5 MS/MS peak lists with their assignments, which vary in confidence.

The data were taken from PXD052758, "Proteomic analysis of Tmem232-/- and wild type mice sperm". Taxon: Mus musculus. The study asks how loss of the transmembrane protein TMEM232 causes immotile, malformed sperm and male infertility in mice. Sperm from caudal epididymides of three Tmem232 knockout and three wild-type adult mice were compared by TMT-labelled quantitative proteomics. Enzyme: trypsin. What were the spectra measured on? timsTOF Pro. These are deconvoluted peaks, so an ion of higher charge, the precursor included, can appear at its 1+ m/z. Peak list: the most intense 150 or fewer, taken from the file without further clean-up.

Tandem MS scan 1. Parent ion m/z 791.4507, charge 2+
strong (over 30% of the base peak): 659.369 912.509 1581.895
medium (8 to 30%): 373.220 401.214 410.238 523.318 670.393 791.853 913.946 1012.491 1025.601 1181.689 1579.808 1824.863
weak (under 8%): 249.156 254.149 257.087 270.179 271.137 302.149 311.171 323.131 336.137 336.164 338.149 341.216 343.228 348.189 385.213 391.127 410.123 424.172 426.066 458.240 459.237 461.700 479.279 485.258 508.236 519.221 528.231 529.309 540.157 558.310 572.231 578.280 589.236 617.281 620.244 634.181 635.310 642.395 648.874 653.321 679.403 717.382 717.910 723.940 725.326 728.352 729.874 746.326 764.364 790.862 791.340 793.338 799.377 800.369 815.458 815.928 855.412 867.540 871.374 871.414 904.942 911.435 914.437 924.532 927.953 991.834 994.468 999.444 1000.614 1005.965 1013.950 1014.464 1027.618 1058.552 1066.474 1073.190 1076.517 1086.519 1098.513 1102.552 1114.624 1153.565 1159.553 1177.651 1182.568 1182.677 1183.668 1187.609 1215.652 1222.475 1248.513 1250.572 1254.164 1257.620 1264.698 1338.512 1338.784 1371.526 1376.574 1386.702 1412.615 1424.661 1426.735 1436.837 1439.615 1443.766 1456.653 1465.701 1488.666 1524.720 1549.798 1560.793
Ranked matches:
#1 FPGVGVLPGVPTGTGVK - 0.99
Theoretical neutral mass: 1580.8926 Da
Observed mass: 1580.887 Da
Identified fragments:
254.15	PGV internal
270.18	GVL internal
302.15	b3
311.17	PGVG internal
373.22	a4
401.21	b4
410.24	PGVGV internal
458.24	b5
523.32	PGVGVL internal
642.40	a7
659.37	y7
670.39	b7
717.91	y16++
815.46	y9
912.51	y10
1025.60	y11
1181.69	y13
1581.90	precursor

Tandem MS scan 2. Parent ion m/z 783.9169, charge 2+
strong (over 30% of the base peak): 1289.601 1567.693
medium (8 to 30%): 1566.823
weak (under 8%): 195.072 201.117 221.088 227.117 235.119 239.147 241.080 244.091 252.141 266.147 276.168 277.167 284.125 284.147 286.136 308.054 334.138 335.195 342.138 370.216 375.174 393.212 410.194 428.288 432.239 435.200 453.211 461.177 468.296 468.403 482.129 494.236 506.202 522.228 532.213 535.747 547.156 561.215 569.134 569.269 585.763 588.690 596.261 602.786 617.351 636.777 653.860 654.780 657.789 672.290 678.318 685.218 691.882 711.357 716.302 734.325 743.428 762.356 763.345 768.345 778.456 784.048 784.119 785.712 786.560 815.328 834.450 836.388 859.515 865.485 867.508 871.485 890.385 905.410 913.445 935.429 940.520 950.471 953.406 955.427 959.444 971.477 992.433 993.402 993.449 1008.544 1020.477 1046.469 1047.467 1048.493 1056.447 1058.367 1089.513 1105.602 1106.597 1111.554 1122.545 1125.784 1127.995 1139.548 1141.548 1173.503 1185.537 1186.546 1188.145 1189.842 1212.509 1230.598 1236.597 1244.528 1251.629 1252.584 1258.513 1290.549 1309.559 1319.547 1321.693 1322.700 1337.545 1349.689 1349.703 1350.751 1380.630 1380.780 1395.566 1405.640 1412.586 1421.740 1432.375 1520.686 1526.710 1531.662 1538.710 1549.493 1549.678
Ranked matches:
#1 ADFKPHQESVPIAK - 0.60
Observed mass: 1565.819 Da
Identified fragments:
334.14	b3
428.29	y4
617.35	y11++
743.43	y7
871.49	y8
935.43	b8-H2O
1008.54	y9
1105.60	y10
1106.60	y10 isotope
1111.55	a10
1139.55	b10
1236.60	b11
1321.69	a12
1322.70	a12 isotope
1349.69	b12
1380.78	y12
1566.82	precursor

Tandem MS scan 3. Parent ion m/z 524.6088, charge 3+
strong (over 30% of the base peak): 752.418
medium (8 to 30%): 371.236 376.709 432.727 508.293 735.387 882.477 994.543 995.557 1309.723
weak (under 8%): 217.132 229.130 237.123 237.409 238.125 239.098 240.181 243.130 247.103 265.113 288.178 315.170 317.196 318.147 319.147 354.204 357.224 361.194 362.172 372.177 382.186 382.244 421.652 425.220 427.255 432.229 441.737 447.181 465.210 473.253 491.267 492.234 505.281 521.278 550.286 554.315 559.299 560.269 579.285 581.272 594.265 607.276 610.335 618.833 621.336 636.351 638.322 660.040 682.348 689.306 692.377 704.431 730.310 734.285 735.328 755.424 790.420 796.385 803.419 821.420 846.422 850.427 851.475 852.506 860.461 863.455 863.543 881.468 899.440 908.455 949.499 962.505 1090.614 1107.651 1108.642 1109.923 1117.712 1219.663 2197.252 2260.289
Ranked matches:
#1 TYAEILEPFHPVR - 0.99
Theoretical neutral mass: 1570.8144 Da
Source protein: NADH dehydrogenase [ubiquinone] 1 subunit C2 (Ndufc2, Q9CQ54)
Observed mass: 1570.805 Da
Identified fragments:
237.12	a2
247.10	b2-H2O
265.11	b2
318.15	b3-H2O
354.20	y3-NH3
371.24	y3
376.71	y6++
382.19	PFH internal
427.26	AEIL internal
432.23	y7-H2O++
432.73	y7-NH3++
447.18	b4-H2O
491.27	y4-NH3
508.29	y4
554.32	y9++
560.27	b5-H2O
610.34	y10-NH3++
618.83	y10++
735.39	y6-NH3
752.42	y6
863.46	y7-H2O
881.47	y7
899.44	b8-H2O
994.54	y8
1090.61	y9-NH3
1107.65	y9

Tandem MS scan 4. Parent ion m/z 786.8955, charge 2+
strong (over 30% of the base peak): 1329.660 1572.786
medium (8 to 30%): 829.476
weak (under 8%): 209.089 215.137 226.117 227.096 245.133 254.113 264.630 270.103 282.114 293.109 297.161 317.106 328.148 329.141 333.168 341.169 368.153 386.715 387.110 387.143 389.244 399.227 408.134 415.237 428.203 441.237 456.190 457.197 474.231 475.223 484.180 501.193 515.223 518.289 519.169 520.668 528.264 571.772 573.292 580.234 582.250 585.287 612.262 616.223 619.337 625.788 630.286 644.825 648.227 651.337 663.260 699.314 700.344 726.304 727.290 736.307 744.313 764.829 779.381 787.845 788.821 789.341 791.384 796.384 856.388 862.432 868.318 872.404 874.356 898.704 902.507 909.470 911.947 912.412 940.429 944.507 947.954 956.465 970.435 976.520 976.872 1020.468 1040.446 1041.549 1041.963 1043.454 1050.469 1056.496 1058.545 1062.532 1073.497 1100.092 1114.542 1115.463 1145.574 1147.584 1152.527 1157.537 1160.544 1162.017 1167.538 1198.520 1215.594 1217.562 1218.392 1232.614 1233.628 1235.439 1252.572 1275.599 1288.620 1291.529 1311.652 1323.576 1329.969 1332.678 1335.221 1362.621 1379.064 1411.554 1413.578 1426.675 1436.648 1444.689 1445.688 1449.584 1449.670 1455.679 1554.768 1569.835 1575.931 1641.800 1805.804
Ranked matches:
#1 KDPSSNDPLTETIR - 0.99
Theoretical neutral mass: 1571.7791 Da
Source protein: Murinoglobulin-1 (Mug1, P28665)
Observed mass: 1571.776 Da
Identified fragments:
226.12	b2-H2O
317.11	SND internal
415.24	y7++
501.19	PSSND internal
518.29	y4
573.29	y10++
612.26	b6-NH3
619.34	y5
726.30	b7-H2O
727.29	b7-NH3
744.31	b7
829.48	y7
944.51	y8
1058.55	y9
1145.57	y10
1232.61	y11
1311.65	y12-H2O
1329.66	y12
1426.68	y13-H2O
1444.69	y13
1445.69	y13 isotope
1572.79	precursor

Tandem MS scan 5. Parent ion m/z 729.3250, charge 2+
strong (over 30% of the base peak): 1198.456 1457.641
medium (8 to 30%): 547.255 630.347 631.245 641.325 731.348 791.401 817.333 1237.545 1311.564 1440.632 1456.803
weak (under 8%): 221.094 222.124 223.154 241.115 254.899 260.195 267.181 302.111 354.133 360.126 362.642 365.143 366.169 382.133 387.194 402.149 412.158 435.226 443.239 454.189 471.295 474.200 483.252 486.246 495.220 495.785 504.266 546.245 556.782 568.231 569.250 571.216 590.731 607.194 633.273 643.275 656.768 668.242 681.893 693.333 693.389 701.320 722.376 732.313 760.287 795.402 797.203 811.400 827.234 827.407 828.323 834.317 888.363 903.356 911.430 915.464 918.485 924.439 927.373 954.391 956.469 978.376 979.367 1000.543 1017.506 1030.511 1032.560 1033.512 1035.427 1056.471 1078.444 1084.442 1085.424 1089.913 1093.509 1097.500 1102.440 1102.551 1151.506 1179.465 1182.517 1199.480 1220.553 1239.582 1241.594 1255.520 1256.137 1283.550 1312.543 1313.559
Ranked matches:
#1 GYGSHEWHEDLK - 0.99
Theoretical neutral mass: 1456.6371 Da
Observed mass: 1456.635 Da
Identified fragments:
221.09	b2
260.20	y2
365.14	b4
382.13	HED internal
495.22	HEDL internal
504.27	y4
547.26	y8++
590.73	b10-H2O++
631.25	b6
641.33	y5
817.33	b7
827.41	y6
954.39	b8
1093.51	y8
1198.46	b10
1220.55	y10-NH3
1237.55	y10
1283.55	a11
1311.56	b11
1457.64	precursor